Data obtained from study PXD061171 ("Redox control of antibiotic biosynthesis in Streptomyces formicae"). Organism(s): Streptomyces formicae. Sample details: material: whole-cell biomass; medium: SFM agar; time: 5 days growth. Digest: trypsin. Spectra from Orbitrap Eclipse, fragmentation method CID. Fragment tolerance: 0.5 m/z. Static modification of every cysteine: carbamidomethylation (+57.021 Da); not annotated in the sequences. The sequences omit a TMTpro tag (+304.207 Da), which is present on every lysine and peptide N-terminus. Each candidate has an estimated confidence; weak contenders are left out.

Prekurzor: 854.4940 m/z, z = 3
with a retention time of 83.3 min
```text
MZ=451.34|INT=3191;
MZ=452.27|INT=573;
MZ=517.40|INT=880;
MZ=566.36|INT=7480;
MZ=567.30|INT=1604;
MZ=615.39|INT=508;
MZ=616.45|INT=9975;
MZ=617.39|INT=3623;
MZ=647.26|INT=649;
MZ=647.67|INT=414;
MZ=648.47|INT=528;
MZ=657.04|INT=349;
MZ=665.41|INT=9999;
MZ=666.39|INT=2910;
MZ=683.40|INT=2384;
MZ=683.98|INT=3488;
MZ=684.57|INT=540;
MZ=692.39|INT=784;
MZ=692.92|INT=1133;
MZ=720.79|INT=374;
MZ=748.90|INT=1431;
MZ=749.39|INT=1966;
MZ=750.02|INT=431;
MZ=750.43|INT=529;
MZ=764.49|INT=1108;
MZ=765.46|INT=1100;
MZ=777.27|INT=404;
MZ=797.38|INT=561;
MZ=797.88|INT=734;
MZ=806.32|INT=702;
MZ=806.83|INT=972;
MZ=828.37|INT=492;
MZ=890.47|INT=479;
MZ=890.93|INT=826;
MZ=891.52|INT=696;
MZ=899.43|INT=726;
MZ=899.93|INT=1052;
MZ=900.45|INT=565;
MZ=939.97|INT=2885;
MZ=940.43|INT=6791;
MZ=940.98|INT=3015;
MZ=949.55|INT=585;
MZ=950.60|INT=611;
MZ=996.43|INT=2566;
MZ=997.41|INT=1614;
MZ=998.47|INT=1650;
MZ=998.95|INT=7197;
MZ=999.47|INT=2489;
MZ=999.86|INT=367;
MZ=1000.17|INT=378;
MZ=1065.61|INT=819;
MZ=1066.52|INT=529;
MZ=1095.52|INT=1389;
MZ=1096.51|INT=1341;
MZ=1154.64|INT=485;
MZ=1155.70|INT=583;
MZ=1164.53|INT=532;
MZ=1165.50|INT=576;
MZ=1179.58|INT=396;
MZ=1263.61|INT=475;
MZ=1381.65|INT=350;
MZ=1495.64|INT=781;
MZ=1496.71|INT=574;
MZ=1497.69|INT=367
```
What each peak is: 451.34 -> y(1); 566.36 -> y(2); 665.41 -> y(3); 764.49 -> y(4); 950.60 -> y(6); 1065.61 -> y(7); 517.40 -> b(2); 616.45 -> b(3); 1154.64 -> b(8); 657.04 -> b(10)++; 692.39 -> b(11)++; 749.39 -> b(12)++; 806.83 -> b(13)++; 899.93 -> b(15)++; 998.95 -> b(17)++; 683.40 -> b(11)-H2O++; 890.47 -> b(15)-H2O++; 939.97 -> b(16)-H2O++; 452.27 -> y(1) isotope; 567.30 -> y(2) isotope; 617.39 -> b(3) isotope; 666.39 -> y(3) isotope; 1066.52 -> y(7) isotope
First choice: VIVPPNTEGTALDVSVVDK
Probability correct: 0.99
Close rivals: none
Modified residues: only the fixed ones | Molecular formula: C102[13C]14H195N23[15N]4O36 | Calculated monoisotopic mass: 2560.4609 Da | Bonds covered: 11 of 18 | Protein match: Putative secreted protein (KY5_0310c, A0A291Q1F6) | Taxon: Streptomyces formicae